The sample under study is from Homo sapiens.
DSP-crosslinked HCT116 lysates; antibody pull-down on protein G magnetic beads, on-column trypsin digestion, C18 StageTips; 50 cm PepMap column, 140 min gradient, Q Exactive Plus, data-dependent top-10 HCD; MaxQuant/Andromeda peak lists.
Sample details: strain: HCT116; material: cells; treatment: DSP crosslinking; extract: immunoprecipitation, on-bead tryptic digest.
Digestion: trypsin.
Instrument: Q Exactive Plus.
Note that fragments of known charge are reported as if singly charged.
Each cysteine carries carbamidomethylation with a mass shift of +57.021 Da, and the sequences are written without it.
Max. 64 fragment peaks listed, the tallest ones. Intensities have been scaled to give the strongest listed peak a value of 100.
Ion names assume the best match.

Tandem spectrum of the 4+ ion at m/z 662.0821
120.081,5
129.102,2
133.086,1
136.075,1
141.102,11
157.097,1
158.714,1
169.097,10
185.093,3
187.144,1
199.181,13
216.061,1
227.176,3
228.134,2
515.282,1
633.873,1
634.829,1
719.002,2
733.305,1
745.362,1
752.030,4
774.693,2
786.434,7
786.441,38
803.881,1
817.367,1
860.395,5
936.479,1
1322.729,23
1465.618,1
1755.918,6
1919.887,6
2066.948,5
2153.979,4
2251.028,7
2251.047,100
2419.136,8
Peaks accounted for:
786.441,y7
515.282,y9 2+ +KD
745.362,y13 2+
860.395,y15 2+ +DD
1919.887,y17 +SL
2066.948,y18 +F
2153.979,y19 +S
2251.047,y20 +P
774.693,y21 3+ +A
2419.136,y22 +P
227.176,b2 +LL
199.181,a2
141.102,PA-CO internal
157.097,PS-CO internal
169.097,PA internal
185.093,PS internal
120.081,immonium F
Top candidate: LLPAPSFSLDDMDVDKDPGGMLRR
Confidence in the match: fairly confident, 90%
Modified residues: none
Formula: C114H185N31O37S2
Mass error: +0.1 ppm
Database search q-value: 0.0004
Protein: Rho guanine nucleotide exchange factor 16 (ARHGEF16, Q5VV41)
Species: Homo sapiens
Observed mass: 2644.299 Da